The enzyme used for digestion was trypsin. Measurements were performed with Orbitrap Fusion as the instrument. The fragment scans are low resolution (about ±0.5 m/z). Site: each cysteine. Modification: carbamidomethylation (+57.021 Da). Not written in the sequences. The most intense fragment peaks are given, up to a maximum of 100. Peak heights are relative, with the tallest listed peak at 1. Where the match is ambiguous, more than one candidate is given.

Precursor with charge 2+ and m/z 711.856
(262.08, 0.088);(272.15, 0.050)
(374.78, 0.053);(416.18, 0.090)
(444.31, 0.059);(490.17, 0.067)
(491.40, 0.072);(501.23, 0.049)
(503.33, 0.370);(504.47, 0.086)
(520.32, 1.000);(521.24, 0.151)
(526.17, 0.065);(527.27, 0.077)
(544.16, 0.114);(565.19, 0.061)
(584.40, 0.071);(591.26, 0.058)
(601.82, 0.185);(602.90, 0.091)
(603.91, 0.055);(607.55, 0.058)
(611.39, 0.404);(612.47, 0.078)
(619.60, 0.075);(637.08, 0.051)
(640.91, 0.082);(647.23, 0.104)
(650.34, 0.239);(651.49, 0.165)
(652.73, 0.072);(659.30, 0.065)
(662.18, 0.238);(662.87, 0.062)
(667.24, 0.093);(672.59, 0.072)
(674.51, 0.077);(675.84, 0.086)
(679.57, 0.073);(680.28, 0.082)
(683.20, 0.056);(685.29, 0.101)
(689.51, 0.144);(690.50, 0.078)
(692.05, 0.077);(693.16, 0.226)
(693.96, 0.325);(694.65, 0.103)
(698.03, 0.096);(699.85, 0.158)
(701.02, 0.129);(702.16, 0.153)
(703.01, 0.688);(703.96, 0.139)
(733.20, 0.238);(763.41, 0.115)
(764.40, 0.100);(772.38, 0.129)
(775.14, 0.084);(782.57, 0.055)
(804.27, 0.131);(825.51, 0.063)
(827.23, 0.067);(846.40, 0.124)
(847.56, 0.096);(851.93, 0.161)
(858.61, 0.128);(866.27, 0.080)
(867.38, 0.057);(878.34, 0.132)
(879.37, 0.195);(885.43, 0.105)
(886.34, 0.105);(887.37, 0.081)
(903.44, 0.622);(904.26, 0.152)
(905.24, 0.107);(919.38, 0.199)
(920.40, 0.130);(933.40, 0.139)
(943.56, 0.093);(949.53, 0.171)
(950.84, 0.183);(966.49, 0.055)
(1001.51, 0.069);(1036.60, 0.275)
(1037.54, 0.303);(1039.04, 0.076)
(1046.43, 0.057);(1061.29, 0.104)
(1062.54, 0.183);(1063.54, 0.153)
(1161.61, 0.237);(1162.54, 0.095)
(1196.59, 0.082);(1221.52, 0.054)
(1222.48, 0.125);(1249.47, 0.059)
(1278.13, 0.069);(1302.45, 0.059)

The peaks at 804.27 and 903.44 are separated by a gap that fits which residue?
gap=99.17; residue=valine (V); residue mass=99.07

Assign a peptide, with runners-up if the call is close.
NM[Oxidation]VESLNVPTFR (99%)

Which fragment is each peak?
  520.32 y4
  846.40 y7
  933.40 y8
  1062.54 y9
  1161.61 y10
  262.08 b2
  490.17 b4
  804.27 b7
  903.44 b8
  885.43 b8-H2O
  703.01 precursor-H2O^2+
  521.24 y4 iso1
  904.26 b8 iso1
  1063.54 y9 iso1
  1162.54 y10 iso1

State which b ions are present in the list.
b2, b4, b7 and b8.

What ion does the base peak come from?
Peak at m/z 520.32, assigned y4: the last 4 residues (PTFR), charge 1+.